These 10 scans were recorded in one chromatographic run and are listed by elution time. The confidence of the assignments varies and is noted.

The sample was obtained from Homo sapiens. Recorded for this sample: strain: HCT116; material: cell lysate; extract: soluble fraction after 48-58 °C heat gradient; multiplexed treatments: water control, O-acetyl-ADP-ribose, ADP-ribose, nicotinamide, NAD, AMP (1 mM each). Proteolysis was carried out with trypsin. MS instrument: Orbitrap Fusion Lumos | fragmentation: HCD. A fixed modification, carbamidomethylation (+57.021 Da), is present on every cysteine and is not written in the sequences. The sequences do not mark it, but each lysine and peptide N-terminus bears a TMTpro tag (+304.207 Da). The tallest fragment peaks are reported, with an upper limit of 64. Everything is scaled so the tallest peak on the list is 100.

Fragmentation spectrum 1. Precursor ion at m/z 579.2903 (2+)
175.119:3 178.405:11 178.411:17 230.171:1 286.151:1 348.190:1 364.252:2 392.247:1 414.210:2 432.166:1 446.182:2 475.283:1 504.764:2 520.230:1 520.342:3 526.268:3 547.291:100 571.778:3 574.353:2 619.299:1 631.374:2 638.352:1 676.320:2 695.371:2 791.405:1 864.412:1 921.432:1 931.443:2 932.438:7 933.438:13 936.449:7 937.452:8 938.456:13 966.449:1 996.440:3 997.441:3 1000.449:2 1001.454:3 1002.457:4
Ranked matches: {"SM(ox)VGCQR": "85%"}
Peak annotations:
175.119	y1
286.151	y2-NH3
364.252	a1
392.247	b1
446.182	y3-NH3
475.283	b2-CH4SO
520.230	y4
547.291	precursor-CH4SO^2
574.353	b3-CH4SO
619.299	y5
631.374	b4-CH4SO
638.352	b3
695.371	b4
791.405	b5-CH4SO

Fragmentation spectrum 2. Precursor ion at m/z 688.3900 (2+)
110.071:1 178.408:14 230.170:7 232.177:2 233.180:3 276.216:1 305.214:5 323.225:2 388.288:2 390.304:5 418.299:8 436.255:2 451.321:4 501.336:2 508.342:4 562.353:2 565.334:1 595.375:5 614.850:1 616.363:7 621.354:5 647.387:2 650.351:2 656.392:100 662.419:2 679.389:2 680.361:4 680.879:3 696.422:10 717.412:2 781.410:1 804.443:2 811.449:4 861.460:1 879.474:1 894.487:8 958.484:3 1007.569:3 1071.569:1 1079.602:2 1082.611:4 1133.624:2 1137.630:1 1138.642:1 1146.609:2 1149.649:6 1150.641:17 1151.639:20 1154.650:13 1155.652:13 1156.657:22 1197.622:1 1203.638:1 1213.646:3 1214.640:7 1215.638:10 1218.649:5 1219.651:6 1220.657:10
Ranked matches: {"LM(ox)DTSGK": "90%"}
Peak annotations:
305.214	tag ion
390.304	a1
418.299	b1
451.321	y1
501.336	b2-CH4SO
508.342	y2
565.334	b2
595.375	y3
616.363	b3-CH4SO
656.392	precursor-CH4SO^2
679.389	precursor-H2O^2
680.361	b3
696.422	y4
717.412	b4-CH4SO
781.410	b4
804.443	b5-CH4SO
811.449	y5
861.460	b6-CH4SO
894.487	y6-CH4SO
958.484	y6

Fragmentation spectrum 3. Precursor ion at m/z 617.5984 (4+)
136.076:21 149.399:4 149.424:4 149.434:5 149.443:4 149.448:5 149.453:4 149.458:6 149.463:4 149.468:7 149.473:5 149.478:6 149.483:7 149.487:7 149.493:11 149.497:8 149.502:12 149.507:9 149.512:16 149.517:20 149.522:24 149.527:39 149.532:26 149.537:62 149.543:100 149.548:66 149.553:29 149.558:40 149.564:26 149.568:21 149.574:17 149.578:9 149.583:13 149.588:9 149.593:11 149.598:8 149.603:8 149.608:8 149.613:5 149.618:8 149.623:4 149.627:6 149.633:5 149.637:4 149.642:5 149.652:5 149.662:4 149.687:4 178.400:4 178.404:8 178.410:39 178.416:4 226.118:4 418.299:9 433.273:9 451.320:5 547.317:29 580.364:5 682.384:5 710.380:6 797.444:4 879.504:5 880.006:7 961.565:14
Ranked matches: {"QNYPGAIAIHHPNVAEK": "60%"}
Peak annotations:
136.076	imm Y
433.273	b1
451.320	y1
547.317	b2
580.364	y2
682.384	a3
710.380	b3
879.504	y14^2
880.006	y14^2 isotope
961.565	y6

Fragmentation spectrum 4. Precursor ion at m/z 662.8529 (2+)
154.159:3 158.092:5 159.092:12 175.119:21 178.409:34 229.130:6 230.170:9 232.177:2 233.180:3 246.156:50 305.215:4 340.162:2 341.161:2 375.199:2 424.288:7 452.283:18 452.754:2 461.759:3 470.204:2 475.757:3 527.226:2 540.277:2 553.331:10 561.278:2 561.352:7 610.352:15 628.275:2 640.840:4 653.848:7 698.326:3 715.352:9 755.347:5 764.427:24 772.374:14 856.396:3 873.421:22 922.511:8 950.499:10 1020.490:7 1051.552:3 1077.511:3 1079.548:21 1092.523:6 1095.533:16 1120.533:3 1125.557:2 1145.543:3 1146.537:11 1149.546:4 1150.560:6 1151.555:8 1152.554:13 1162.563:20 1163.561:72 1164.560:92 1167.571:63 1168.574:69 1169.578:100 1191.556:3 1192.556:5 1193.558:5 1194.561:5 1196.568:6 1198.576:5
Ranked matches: {"FTGPGWEAR": "99%"}
Peak annotations:
158.092	y1-NH3
159.092	imm W
175.119	y1
229.130	y2-NH3
246.156	y2
305.215	tag ion
341.161	PGW internal
375.199	y3
424.288	a1
452.283	b1
470.204	PGWE internal
553.331	b2
561.278	y4
610.352	b3
653.848	precursor-H2O^2
698.326	y6-NH3
715.352	y6
755.347	y7-NH3
764.427	b5
772.374	y7
856.396	y8-NH3
873.421	y8
922.511	a6
950.499	b6
1051.552	a7
1079.548	b7

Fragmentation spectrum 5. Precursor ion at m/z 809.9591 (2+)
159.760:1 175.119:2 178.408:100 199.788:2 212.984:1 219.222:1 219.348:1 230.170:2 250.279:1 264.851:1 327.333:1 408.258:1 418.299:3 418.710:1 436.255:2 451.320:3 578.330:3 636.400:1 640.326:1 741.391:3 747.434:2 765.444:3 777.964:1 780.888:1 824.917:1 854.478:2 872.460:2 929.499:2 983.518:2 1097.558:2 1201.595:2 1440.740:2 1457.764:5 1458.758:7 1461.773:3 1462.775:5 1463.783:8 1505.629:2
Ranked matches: {"MAAYIENAK": "90%"}
Peak annotations:
408.258	a1
436.255	b1
451.320	y1
578.330	b3
636.400	y3
741.391	b4
747.434	y4-H2O
765.444	y4
854.478	b5
983.518	b6
1097.558	b7

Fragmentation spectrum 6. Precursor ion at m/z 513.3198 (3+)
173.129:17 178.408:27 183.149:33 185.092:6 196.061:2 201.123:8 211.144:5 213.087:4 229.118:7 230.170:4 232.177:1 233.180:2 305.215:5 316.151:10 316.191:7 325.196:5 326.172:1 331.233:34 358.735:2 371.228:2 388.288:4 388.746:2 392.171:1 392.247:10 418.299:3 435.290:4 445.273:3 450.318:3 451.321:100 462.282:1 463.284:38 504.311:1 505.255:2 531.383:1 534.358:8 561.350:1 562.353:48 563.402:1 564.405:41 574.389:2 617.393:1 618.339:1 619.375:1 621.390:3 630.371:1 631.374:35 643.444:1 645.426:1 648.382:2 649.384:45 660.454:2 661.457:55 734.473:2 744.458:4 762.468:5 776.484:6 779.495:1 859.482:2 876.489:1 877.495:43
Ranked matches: {"SAVSLDPIK": "99%"}
Peak annotations:
173.129	SL-CO internal
183.149	PI-CO internal
185.092	DP-CO internal
201.123	SL internal
211.144	PI internal
213.087	DP internal
229.118	LD internal
305.215	tag ion
316.151	SLD internal
326.172	LDP internal
331.233	y3^2
371.228	AVSL internal
388.746	y4^2
392.247	b1
435.290	a2
445.273	b2-H2O
451.321	y1
463.284	b2
534.358	a3
562.353	b3
564.405	y2
621.390	a4
631.374	b4-H2O
643.444	y3-H2O
649.384	b4
661.457	y3
734.473	a5
744.458	b5-H2O
762.468	b5
776.484	y4
859.482	b6-H2O
877.495	b6

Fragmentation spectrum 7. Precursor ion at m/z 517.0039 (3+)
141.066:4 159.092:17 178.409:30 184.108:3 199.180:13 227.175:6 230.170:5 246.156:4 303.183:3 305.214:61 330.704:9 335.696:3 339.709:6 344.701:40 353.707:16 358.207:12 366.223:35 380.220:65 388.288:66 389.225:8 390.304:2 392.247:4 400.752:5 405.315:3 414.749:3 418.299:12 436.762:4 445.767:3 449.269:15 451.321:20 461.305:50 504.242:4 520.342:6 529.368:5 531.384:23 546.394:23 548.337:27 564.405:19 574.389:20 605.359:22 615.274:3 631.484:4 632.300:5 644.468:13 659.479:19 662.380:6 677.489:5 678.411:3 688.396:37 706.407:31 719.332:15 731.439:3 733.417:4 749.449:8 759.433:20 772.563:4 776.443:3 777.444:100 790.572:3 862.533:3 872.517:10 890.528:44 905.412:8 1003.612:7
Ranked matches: not identified

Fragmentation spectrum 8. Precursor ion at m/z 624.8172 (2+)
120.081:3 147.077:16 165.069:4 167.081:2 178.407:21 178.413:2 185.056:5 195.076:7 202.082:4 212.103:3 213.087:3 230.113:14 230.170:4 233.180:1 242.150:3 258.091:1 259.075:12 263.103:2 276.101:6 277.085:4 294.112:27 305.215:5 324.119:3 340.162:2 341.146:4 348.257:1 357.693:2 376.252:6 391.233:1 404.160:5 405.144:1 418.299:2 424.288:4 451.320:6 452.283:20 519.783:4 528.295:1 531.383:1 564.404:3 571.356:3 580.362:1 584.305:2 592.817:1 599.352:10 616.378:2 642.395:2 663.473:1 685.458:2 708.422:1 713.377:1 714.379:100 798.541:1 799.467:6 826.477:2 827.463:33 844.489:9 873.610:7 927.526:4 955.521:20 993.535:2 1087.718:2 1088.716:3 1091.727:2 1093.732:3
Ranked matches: {"FFDLQM(ox)Q": "99%"}
Peak annotations:
120.081	imm F
147.077	y1
230.113	y2-CH4SO
242.150	LQ internal
263.103	FD internal
276.101	y2-H2O
277.085	y2-NH3
294.112	y2
305.215	tag ion
404.160	y3-H2O
405.144	y3-NH3
424.288	a1
452.283	b1
571.356	a2
592.817	precursor-CH4SO^2
599.352	b2
714.379	b3
799.467	a4
827.463	b4
927.526	a5
955.521	b5

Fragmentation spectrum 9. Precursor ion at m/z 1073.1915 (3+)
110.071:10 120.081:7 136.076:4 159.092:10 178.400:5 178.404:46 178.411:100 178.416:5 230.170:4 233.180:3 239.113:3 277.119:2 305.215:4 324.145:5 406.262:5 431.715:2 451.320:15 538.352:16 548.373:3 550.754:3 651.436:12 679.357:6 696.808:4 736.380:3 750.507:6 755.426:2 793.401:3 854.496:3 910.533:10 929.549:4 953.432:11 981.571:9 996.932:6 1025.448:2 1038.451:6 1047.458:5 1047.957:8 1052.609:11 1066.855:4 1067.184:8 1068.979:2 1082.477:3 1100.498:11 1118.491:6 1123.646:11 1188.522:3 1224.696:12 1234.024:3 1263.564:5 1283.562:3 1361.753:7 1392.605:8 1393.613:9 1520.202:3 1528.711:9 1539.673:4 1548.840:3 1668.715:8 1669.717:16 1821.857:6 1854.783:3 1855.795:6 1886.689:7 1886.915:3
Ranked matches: {"TSGEGGCFYEFEWHTAAACVLSK isolated at M+2": "99%"}
Peak annotations:
110.071	imm H
120.081	imm F
136.076	imm Y
159.092	imm W
239.113	HT internal
277.119	EF internal
305.215	tag ion
324.145	WH internal
406.262	b1
451.320	y1
538.352	y2
651.436	y3
679.357	b4
736.380	b5
750.507	y4
793.401	b6
910.533	y5
953.432	b7
981.571	y6
1052.609	y7
1082.477	b16^2
1100.498	b8
1123.646	y8
1224.696	y9
1263.564	b9
1361.753	y10
1392.605	b10
1393.613	b10 isotope
1539.673	b11
1668.715	b12
1669.717	b12 isotope
1854.783	b13
1855.795	b13 isotope

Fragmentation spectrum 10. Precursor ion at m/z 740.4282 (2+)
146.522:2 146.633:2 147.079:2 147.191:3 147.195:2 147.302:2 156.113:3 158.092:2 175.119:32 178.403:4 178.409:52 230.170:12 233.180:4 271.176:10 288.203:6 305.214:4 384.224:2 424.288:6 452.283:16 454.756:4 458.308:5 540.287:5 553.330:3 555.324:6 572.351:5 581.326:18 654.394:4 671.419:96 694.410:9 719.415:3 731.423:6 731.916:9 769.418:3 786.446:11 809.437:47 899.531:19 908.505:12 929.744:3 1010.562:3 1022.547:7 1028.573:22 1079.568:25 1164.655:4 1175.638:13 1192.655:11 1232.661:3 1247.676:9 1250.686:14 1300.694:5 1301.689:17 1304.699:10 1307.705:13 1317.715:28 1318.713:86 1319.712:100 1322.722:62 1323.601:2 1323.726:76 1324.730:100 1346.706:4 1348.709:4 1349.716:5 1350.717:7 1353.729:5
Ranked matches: {"FEIDVNGILR": "99%"}
Peak annotations:
158.092	y1-NH3
175.119	y1
271.176	y2-NH3
288.203	y2
305.214	tag ion
384.224	VNGI internal
424.288	a1
452.283	b1
458.308	y4
553.330	a2
555.324	y5-NH3
572.351	y5
581.326	b2
654.394	y6-NH3
671.419	y6
694.410	b3
731.423	precursor-H2O^2
731.916	precursor-NH3^2
769.418	y7-NH3
786.446	y7
809.437	b4
899.531	y8
908.505	b5
1010.562	y9-H2O
1022.547	b6
1028.573	y9
1079.568	b7
1164.655	a8
1192.655	b8